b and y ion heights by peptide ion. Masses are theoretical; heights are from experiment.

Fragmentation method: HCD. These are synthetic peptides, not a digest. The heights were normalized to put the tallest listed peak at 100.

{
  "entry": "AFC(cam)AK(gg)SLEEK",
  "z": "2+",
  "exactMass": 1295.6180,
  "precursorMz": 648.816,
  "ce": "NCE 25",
  "mass": [147.113, 219.113, 276.155, 379.143, 405.198, 450.181, 518.282, 539.763, 605.314, 613.298, 692.318, 779.350, 847.452, 892.435, 918.489, 1021.477, 1078.520, 1150.520],
  "ab": [8, 18, 15, 24, 12, 5, 7, 100, 35, 25, 14, 3, 31, 6, 49, 9, 55, 6],
  "ion": ["y1", "b2", "y2", "b3", "y3", "b4", "y4", "y8++", "y5", "y9++", "b5", "b6", "y6", "b7", "y7", "b8", "y8", "b9"]
}

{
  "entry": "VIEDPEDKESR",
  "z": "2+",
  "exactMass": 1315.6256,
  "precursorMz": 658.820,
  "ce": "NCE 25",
  "mass": [175.119, 213.160, 262.151, 342.202, 391.194, 430.709, 457.229, 488.223, 519.289, 552.744, 609.286, 634.315, 683.325, 763.358, 798.352, 860.411, 975.438, 1055.489, 1104.480, 1142.521, 1217.564],
  "ab": [3, 73, 39, 15, 5, 48, 40, 37, 26, 86, 47, 6, 3, 3, 12, 100, 33, 24, 72, 1, 3],
  "ion": ["y1", "b2", "y2", "b3", "y3", "y7++", "b4", "y8++", "y4", "y9++", "y10++", "y5", "b6", "y6", "b7", "y7", "y8", "b9", "y9", "b10", "y10"]
}

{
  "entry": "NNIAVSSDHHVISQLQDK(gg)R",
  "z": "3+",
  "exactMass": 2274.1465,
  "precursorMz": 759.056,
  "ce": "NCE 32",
  "mass": [175.119, 229.093, 342.177, 413.214, 417.257, 660.342, 669.368, 737.897, 773.426, 838.927, 882.443, 901.485, 931.977, 967.496, 988.517, 1024.038, 1101.601, 1200.670, 1337.728],
  "ab": [12, 100, 45, 14, 60, 16, 15, 26, 12, 10, 41, 5, 36, 77, 42, 20, 46, 29, 25],
  "ion": ["y1", "b2", "b3", "b4", "y2", "y4", "y10++", "y11++", "y5", "y13++", "y14++", "y6", "y15++", "y16++", "y7", "y17++", "y8", "y9", "y10"]
}

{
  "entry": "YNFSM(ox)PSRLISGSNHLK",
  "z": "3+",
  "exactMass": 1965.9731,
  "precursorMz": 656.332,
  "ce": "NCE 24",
  "mass": [147.113, 260.197, 278.114, 371.696, 397.256, 425.182, 500.221, 512.214, 556.763, 606.346, 613.305, 654.873, 656.821, 659.249, 728.390, 742.384, 771.906, 845.441, 854.399, 855.468, 902.462, 910.941, 1112.519],
  "ab": [7, 2, 34, 2, 2, 8, 2, 3, 12, 2, 9, 48, 100, 3, 11, 27, 49, 83, 5, 3, 18, 3, 3],
  "ion": ["y1", "y2", "b2", "y7++", "y3", "b3", "b8++", "b4", "b9++", "y11++", "b10++", "y12++", "b11++", "b5", "y13++", "y7", "y14++", "y15++", "b15++", "y8", "y16++", "b16++", "b9"]
}

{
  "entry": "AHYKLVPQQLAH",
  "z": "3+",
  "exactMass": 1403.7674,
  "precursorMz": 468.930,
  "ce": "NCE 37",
  "mass": [156.077, 209.103, 227.114, 340.198, 347.188, 356.711, 372.167, 468.257, 469.266, 500.262, 533.296, 596.315, 613.346, 693.368, 712.414, 792.436],
  "ab": [92, 100, 33, 16, 28, 3, 45, 13, 4, 12, 2, 9, 17, 22, 7, 2],
  "ion": ["y1", "b2", "y2", "y3", "y6++", "b6++", "b3", "y4", "b8++", "b4", "b9++", "y5", "b5", "y6", "b6", "y7"]
}

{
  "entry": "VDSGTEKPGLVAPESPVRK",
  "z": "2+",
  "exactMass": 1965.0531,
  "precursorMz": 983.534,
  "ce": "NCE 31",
  "mass": [215.103, 302.135, 303.214, 460.204, 499.335, 586.367, 589.246, 625.367, 689.414, 717.341, 753.936, 804.459, 812.462, 832.970, 876.486, 883.500, 910.481, 934.000, 982.568, 1083.568, 1095.652, 1152.674, 1154.605, 1249.726, 1377.821, 1380.701, 1506.864],
  "ab": [2, 1, 1, 4, 4, 11, 11, 4, 11, 7, 2, 2, 26, 1, 25, 20, 4, 3, 12, 5, 3, 6, 5, 100, 6, 2, 2],
  "ion": ["b2", "b3", "y2", "b5", "y4", "y5", "b6", "y12++", "y13++", "b7", "y14++", "y15++", "y7", "y16++", "y17++", "y8", "b18++", "y18++", "y9", "b11", "y10", "y11", "b12", "y12", "y13", "b14", "y14"]
}

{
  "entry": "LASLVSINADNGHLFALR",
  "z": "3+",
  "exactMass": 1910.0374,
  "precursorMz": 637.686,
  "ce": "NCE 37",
  "mass": [175.119, 185.128, 272.160, 288.203, 359.240, 385.245, 464.262, 506.309, 521.775, 557.294, 614.315, 619.393, 670.857, 714.373, 756.452, 813.473, 927.516, 1042.543, 1113.580, 1227.623, 1340.707, 1427.739],
  "ab": [49, 86, 50, 6, 26, 6, 9, 61, 8, 11, 51, 62, 7, 35, 23, 52, 75, 61, 63, 100, 11, 29],
  "ion": ["y1", "b2", "b3", "y2", "y3", "b4", "y8++", "y4", "y9++", "y10++", "y11++", "y5", "y12++", "y13++", "y6", "y7", "y8", "y9", "y10", "y11", "y12", "y13"]
}

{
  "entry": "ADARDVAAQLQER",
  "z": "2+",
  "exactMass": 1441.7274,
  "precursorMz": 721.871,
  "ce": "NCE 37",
  "mass": [175.119, 187.071, 258.108, 304.162, 414.210, 432.220, 529.237, 545.304, 593.320, 628.305, 628.839, 673.363, 699.342, 744.400, 770.379, 815.437, 898.438, 914.505, 1011.522, 1029.532, 1268.623],
  "ab": [13, 3, 2, 2, 2, 3, 3, 3, 1, 1, 100, 3, 3, 8, 4, 14, 6, 9, 3, 10, 1],
  "ion": ["y1", "b2", "b3", "y2", "b4", "y3", "b5", "y4", "y10++", "b6", "y11++", "y5", "b7", "y6", "b8", "y7", "b9", "y8", "b10", "y9", "b12"]
}

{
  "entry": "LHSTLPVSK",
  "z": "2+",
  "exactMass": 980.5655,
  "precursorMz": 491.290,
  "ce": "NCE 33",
  "mass": [147.113, 234.145, 251.150, 325.187, 333.213, 338.182, 430.266, 434.748, 439.230, 543.350, 552.314, 644.398, 649.367, 731.430, 748.435, 868.489],
  "ab": [18, 53, 100, 6, 4, 10, 88, 73, 14, 9, 24, 13, 2, 97, 4, 4],
  "ion": ["y1", "y2", "b2", "b6++", "y3", "b3", "y4", "y8++", "b4", "y5", "b5", "y6", "b6", "y7", "b7", "y8"]
}

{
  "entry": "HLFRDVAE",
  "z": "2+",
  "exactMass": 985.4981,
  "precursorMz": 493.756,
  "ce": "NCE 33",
  "mass": [148.060, 219.098, 251.150, 335.177, 384.711, 420.230, 669.347, 736.362, 839.452, 849.446],
  "ab": [11, 12, 33, 52, 14, 12, 6, 100, 6, 93],
  "ion": ["y1", "y2", "b2", "b5++", "b6++", "b7++", "b5", "y6", "b7", "y7"]
}

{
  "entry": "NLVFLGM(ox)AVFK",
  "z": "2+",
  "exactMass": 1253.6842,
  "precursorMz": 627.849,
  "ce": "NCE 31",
  "mass": [147.113, 228.134, 294.181, 327.203, 393.250, 464.287, 464.752, 474.271, 514.286, 587.355, 611.322, 668.344, 781.428, 928.496, 961.518, 1027.564],
  "ab": [11, 81, 24, 79, 7, 8, 2, 9, 5, 3, 5, 47, 38, 100, 1, 58],
  "ion": ["y1", "b2", "y2", "b3", "y3", "y4", "y8++", "b4", "y9++", "b5", "y5", "y6", "y7", "y8", "b9", "y9"]
}

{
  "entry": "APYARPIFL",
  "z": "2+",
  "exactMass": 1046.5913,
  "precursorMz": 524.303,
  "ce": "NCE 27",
  "mass": [132.102, 169.097, 279.170, 332.160, 385.221, 403.198, 440.258, 458.756, 488.784, 559.299, 645.408, 716.445, 769.436, 879.509, 916.504, 976.561],
  "ab": [9, 18, 17, 4, 6, 2, 2, 13, 100, 5, 6, 24, 20, 57, 12, 6],
  "ion": ["y1", "b2", "y2", "b3", "b7++", "b4", "y7++", "b8++", "y8++", "b5", "y5", "y6", "b7", "y7", "b8", "y8"]
}

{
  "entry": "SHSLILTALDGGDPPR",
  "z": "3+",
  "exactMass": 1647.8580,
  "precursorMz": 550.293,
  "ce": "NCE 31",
  "mass": [175.119, 225.098, 272.172, 312.130, 369.224, 376.719, 412.237, 425.214, 484.251, 538.298, 541.273, 598.294, 651.382, 713.321, 752.430, 823.467, 826.405, 897.442, 936.551, 998.490],
  "ab": [13, 5, 3, 3, 100, 3, 2, 7, 2, 20, 7, 31, 12, 44, 9, 17, 10, 3, 2, 1],
  "ion": ["y1", "b2", "y2", "b3", "y3", "b7++", "b8++", "b4", "y4", "b5", "y5", "y6", "b6", "y7", "b7", "b8", "y8", "y9", "b9", "y10"]
}

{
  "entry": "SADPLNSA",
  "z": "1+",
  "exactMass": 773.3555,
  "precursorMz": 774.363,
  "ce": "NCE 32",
  "mass": [159.076, 274.103, 291.130, 371.156, 484.240, 501.267, 598.283, 685.315],
  "ab": [13, 58, 25, 69, 81, 100, 27, 24],
  "ion": ["b2", "b3", "y3", "b4", "b5", "y5", "b6", "b7"]
}